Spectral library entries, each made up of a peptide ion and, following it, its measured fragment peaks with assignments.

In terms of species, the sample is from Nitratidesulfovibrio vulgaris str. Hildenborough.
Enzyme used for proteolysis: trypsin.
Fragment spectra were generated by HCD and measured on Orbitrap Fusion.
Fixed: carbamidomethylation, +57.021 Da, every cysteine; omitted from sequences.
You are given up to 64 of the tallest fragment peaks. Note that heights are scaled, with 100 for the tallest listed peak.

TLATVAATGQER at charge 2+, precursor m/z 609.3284
mass=110.077; intensity=1
mass=110.161; intensity=1
mass=129.103; intensity=2
mass=129.754; intensity=2
mass=137.546; intensity=2
mass=143.119; intensity=2
mass=145.956; intensity=1
mass=146.071; intensity=2
mass=146.128; intensity=2
mass=155.213; intensity=1
mass=155.270; intensity=2
mass=155.346; intensity=2
mass=160.043; intensity=2
mass=165.450; intensity=2
mass=173.093; intensity=5; annotation=int. AT
mass=173.129; intensity=2; annotation=int. TV-28
mass=173.475; intensity=8
mass=173.484; intensity=7
mass=175.119; intensity=6; annotation=y1
mass=176.665; intensity=2
mass=178.054; intensity=14
mass=187.043; intensity=22
mass=187.145; intensity=61; annotation=a2
mass=201.124; intensity=2; annotation=int. TV
mass=202.905; intensity=2
mass=210.026; intensity=4
mass=215.140; intensity=41; annotation=b2
mass=235.194; intensity=1
mass=235.435; intensity=2
mass=239.096; intensity=2
mass=242.187; intensity=2
mass=254.151; intensity=7; annotation=int. ATV-18
mass=268.167; intensity=5; annotation=b3-18
mass=269.187; intensity=2
mass=272.162; intensity=2; annotation=int. ATV
mass=286.177; intensity=15; annotation=b3
mass=300.712; intensity=1
mass=304.163; intensity=1; annotation=y2
mass=325.188; intensity=2
mass=337.188; intensity=2
mass=351.204; intensity=2
mass=355.070; intensity=3
mass=355.200; intensity=2
mass=360.739; intensity=2
mass=369.214; intensity=19; annotation=b4-18
mass=387.225; intensity=7; annotation=b4
mass=398.077; intensity=2
mass=432.222; intensity=2; annotation=y3
mass=440.290; intensity=2
mass=450.272; intensity=7
mass=468.283; intensity=10; annotation=b5-18
mass=489.244; intensity=15; annotation=y4
mass=490.825; intensity=1
mass=493.256; intensity=5; annotation=y10-18(2+)
mass=521.309; intensity=2
mass=539.323; intensity=2; annotation=b6-18
mass=590.292; intensity=21; annotation=y5
mass=661.329; intensity=39; annotation=y6
mass=714.358; intensity=4; annotation=y7-18
mass=732.367; intensity=100; annotation=y7
mass=831.435; intensity=36; annotation=y8
mass=932.484; intensity=40; annotation=y9
mass=985.507; intensity=10; annotation=y10-18
mass=1003.520; intensity=57; annotation=y10
Posterior probability: 99%

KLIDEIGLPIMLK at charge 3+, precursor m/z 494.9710
mass=105.112; intensity=10
mass=105.116; intensity=11
mass=105.127; intensity=12
mass=110.719; intensity=11
mass=110.723; intensity=14
mass=116.781; intensity=10
mass=116.785; intensity=12
mass=123.360; intensity=15
mass=123.365; intensity=12
mass=130.511; intensity=15
mass=130.533; intensity=10
mass=135.081; intensity=11
mass=138.302; intensity=10
mass=138.309; intensity=11
mass=138.327; intensity=10
mass=146.806; intensity=12
mass=146.813; intensity=10
mass=147.113; intensity=12; annotation=y1
mass=156.127; intensity=15
mass=156.156; intensity=13
mass=166.356; intensity=10
mass=166.364; intensity=14
mass=166.396; intensity=10
mass=173.477; intensity=100
mass=177.634; intensity=14
mass=177.643; intensity=11
mass=177.677; intensity=13
mass=190.098; intensity=13
mass=190.108; intensity=10
mass=190.137; intensity=11
mass=190.146; intensity=11
mass=203.922; intensity=13
mass=211.145; intensity=29
mass=219.310; intensity=24
mass=219.357; intensity=11
mass=236.494; intensity=12
mass=236.508; intensity=13
mass=255.795; intensity=11
mass=259.171; intensity=12
mass=277.561; intensity=13
mass=301.192; intensity=29; annotation=y5(2+)
mass=302.226; intensity=14
mass=302.300; intensity=11
mass=330.308; intensity=12
mass=330.331; intensity=12
mass=342.186; intensity=32; annotation=int. PIM
mass=355.267; intensity=11
mass=362.521; intensity=15
mass=391.239; intensity=15; annotation=y3
mass=399.687; intensity=11
mass=417.240; intensity=75
mass=435.248; intensity=16
mass=442.836; intensity=10
mass=442.875; intensity=10
mass=448.255; intensity=15
mass=459.235; intensity=34
mass=476.247; intensity=12
mass=477.246; intensity=14
mass=553.186; intensity=16
mass=599.343; intensity=46; annotation=b5
mass=601.378; intensity=79; annotation=y5
mass=662.863; intensity=15
mass=769.449; intensity=40; annotation=b7
mass=771.485; intensity=31; annotation=y7
Posterior probability: 99%

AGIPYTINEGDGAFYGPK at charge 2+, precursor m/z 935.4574
mass=100.236; intensity=5
mass=105.439; intensity=5
mass=105.442; intensity=6
mass=117.146; intensity=8
mass=123.744; intensity=6
mass=129.103; intensity=6; annotation=y1-18
mass=130.917; intensity=6
mass=130.942; intensity=6
mass=138.745; intensity=6
mass=138.751; intensity=5
mass=147.261; intensity=6
mass=166.876; intensity=5
mass=166.912; intensity=5
mass=173.480; intensity=100
mass=178.054; intensity=21
mass=178.189; intensity=5
mass=204.541; intensity=5
mass=204.576; intensity=7
mass=210.026; intensity=12
mass=233.129; intensity=51
mass=237.313; intensity=6
mass=242.150; intensity=7; annotation=b3
mass=256.630; intensity=5
mass=260.042; intensity=8
mass=261.124; intensity=30
mass=301.188; intensity=22; annotation=y3
mass=303.232; intensity=5
mass=344.162; intensity=31; annotation=int. PYT-18
mass=359.173; intensity=5
mass=362.172; intensity=53; annotation=int. PYT
mass=389.183; intensity=5
mass=444.301; intensity=6
mass=457.247; intensity=12
mass=464.252; intensity=22; annotation=y4
mass=585.317; intensity=18
mass=589.302; intensity=5; annotation=int. PYTIN
mass=590.300; intensity=31
mass=603.316; intensity=7; annotation=b6
mass=611.323; intensity=9; annotation=y5
mass=616.380; intensity=6
mass=715.448; intensity=6
mass=739.379; intensity=29; annotation=y7
mass=805.881; intensity=8; annotation=y15-18(2+)
mass=806.379; intensity=21; annotation=y15-17(2+)
mass=814.888; intensity=21; annotation=y15(2+)
mass=815.386; intensity=51
mass=854.405; intensity=6; annotation=y8
mass=865.484; intensity=5
mass=911.431; intensity=50; annotation=y9
mass=929.487; intensity=25
mass=988.547; intensity=33
mass=1040.475; intensity=23; annotation=y10
mass=1050.480; intensity=5
mass=1059.583; intensity=24
mass=1139.619; intensity=8
mass=1140.617; intensity=14
mass=1154.516; intensity=52; annotation=y11
mass=1155.509; intensity=61
mass=1254.517; intensity=5
mass=1267.599; intensity=23; annotation=y12
mass=1368.641; intensity=21; annotation=y13
mass=1369.648; intensity=28; annotation=y13 isotope
mass=1532.714; intensity=6
mass=1628.753; intensity=6; annotation=y15
Posterior probability: 99%

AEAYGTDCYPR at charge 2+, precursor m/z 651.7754
mass=100.201; intensity=2
mass=102.055; intensity=6; annotation=E immonium
mass=105.405; intensity=2
mass=117.136; intensity=2
mass=123.734; intensity=2
mass=123.778; intensity=2
mass=130.931; intensity=2
mass=130.936; intensity=2
mass=136.076; intensity=27; annotation=Y immonium
mass=138.719; intensity=3
mass=138.746; intensity=2
mass=138.752; intensity=2
mass=147.254; intensity=2
mass=152.057; intensity=2
mass=155.082; intensity=6
mass=156.601; intensity=2
mass=166.867; intensity=2
mass=166.936; intensity=2
mass=173.093; intensity=32; annotation=a2
mass=173.473; intensity=3
mass=173.482; intensity=24
mass=175.120; intensity=3; annotation=y1
mass=178.054; intensity=8
mass=178.177; intensity=2
mass=201.088; intensity=73; annotation=b2
mass=204.552; intensity=2
mass=204.634; intensity=2
mass=207.114; intensity=19; annotation=int. AY-28
mass=219.959; intensity=2
mass=221.093; intensity=2; annotation=int. YG
mass=235.109; intensity=2; annotation=int. AY
mass=237.219; intensity=2
mass=255.147; intensity=6; annotation=y2-17
mass=256.577; intensity=2
mass=256.679; intensity=2
mass=272.125; intensity=33; annotation=b3
mass=272.173; intensity=13; annotation=y2
mass=278.402; intensity=2
mass=287.808; intensity=2
mass=303.138; intensity=2
mass=341.019; intensity=2
mass=355.072; intensity=4
mass=359.030; intensity=10
mass=363.627; intensity=2
mass=407.193; intensity=3
mass=425.681; intensity=6; annotation=y7-18(2+)
mass=429.092; intensity=2
mass=435.236; intensity=6; annotation=y3
mass=507.213; intensity=8; annotation=y8-18(2+)
mass=554.829; intensity=2
mass=574.863; intensity=2
mass=595.267; intensity=27; annotation=y4
mass=657.837; intensity=2
mass=674.194; intensity=2
mass=710.295; intensity=15; annotation=y5
mass=712.630; intensity=2
mass=811.344; intensity=21; annotation=y6
mass=850.354; intensity=12; annotation=y7-18
mass=851.343; intensity=2; annotation=y7-17
mass=868.365; intensity=100; annotation=y7
mass=1013.416; intensity=2; annotation=y8-18
mass=1031.431; intensity=48; annotation=y8
mass=1102.467; intensity=40; annotation=y9
mass=1194.161; intensity=2
Posterior probability: 99%

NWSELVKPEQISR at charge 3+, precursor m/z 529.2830
mass=129.103; intensity=25
mass=130.066; intensity=16
mass=132.081; intensity=2
mass=142.062; intensity=7
mass=159.092; intensity=17; annotation=W immonium
mass=169.077; intensity=5
mass=170.061; intensity=2
mass=173.480; intensity=8
mass=175.120; intensity=3; annotation=y1
mass=185.166; intensity=3
mass=187.087; intensity=3
mass=189.088; intensity=3; annotation=int. SE-28
mass=199.087; intensity=4
mass=201.124; intensity=2; annotation=int. IS
mass=215.141; intensity=1; annotation=int. EL-28
mass=217.083; intensity=16; annotation=int. SE
mass=225.052; intensity=2
mass=228.172; intensity=6; annotation=int. VK
mass=239.082; intensity=5
mass=243.135; intensity=3; annotation=int. EL
mass=256.109; intensity=11; annotation=int. WS-18
mass=262.152; intensity=3; annotation=y2
mass=273.136; intensity=44; annotation=a2
mass=274.120; intensity=2; annotation=int. WS
mass=283.120; intensity=3; annotation=b2-18
mass=284.104; intensity=10; annotation=b2-17
mass=301.131; intensity=9; annotation=b2
mass=330.167; intensity=25; annotation=int. SEL
mass=365.200; intensity=10; annotation=y6(2+)
mass=375.237; intensity=3; annotation=y3
mass=388.163; intensity=2; annotation=b3
mass=401.242; intensity=2
mass=420.242; intensity=2; annotation=y7-18(2+)
mass=420.735; intensity=2; annotation=y7-17(2+)
mass=429.247; intensity=17; annotation=y7(2+)
mass=474.915; intensity=3
mass=478.782; intensity=5; annotation=y8(2+)
mass=503.295; intensity=7; annotation=y4
mass=517.936; intensity=3
mass=523.610; intensity=3; annotation=precursor-17(3+)
mass=526.231; intensity=2
mass=535.325; intensity=11; annotation=y9(2+)
mass=590.839; intensity=6; annotation=y10-18(2+)
mass=596.238; intensity=2
mass=599.846; intensity=16; annotation=y10(2+)
mass=632.339; intensity=6; annotation=y5
mass=634.360; intensity=3; annotation=y11-18(2+)
mass=643.362; intensity=46; annotation=y11(2+)
mass=656.353; intensity=2
mass=678.328; intensity=2
mass=711.872; intensity=2
mass=712.366; intensity=2; annotation=y6-17
mass=729.316; intensity=1
mass=729.392; intensity=100; annotation=y6
mass=736.404; intensity=2; annotation=y12(2+)
mass=741.394; intensity=8
mass=857.488; intensity=30; annotation=y7
mass=956.556; intensity=10; annotation=y8
mass=1069.640; intensity=4; annotation=y9
Posterior probability: 99%